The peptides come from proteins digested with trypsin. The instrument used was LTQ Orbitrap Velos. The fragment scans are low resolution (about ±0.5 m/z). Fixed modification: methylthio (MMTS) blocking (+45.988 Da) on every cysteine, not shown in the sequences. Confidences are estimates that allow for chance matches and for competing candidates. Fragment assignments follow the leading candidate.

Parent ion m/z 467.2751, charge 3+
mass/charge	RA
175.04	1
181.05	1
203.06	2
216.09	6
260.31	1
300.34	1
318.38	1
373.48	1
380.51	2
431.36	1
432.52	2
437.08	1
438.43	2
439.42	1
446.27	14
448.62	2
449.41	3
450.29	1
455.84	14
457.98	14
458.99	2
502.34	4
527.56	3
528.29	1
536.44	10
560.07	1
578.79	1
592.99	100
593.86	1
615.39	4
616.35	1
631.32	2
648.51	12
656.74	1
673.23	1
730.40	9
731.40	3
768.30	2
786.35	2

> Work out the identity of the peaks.
216.09  b2
380.51  y6(2+)
527.56  y9-18(2+)
536.44  y9(2+)
592.99  y10(2+)

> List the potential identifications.
SQIQAIKLEIEK (99%)

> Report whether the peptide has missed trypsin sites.
It contains 1, located after K7.

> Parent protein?
Ribosomal protein eL8/eL30/eS12/Gadd45 domain-containing protein (BEMITA_LOCUS13324, A0A9P0F726), residues 131 to 142.